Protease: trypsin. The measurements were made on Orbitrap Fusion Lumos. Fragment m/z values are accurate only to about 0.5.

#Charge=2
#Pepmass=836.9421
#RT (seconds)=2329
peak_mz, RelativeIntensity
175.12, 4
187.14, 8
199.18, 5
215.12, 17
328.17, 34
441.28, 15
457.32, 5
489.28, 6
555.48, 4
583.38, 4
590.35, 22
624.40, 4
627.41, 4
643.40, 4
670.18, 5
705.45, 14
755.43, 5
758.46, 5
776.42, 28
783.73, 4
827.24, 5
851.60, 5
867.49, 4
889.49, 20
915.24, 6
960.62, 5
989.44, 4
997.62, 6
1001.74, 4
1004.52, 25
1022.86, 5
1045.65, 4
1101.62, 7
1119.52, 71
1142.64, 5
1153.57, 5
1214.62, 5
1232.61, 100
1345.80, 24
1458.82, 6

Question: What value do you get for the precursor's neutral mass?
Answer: Neutral mass = 2 × (m/z − 1.00728) = 1671.870 Da.

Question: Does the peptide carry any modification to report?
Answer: No reportable modification.

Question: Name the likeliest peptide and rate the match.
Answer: {"DVLIIDDIADTGGSIR": 0.99}

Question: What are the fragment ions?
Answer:
mz,ion
1232.61,y12
1119.52,y11
328.17,b3
776.42,y8
1004.52,y10
1345.80,y13
590.35,y6
889.49,y9
215.12,b2
441.28,b4
705.45,y7
187.14,a2
1101.62,y11-H2O
1458.82,y14
489.28,y5
758.46,y8-H2O
1214.62,y12-H2O
175.12,y1

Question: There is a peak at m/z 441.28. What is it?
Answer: m/z 441.28, ion b4, the first 4 residues (DVLI), charge 1+.

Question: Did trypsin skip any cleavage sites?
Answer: Zero.

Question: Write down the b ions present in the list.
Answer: b2, b3 and b4.

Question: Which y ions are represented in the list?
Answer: y1, y5, y6, y7, y8, y9, y10, y11, y12, y13 and y14.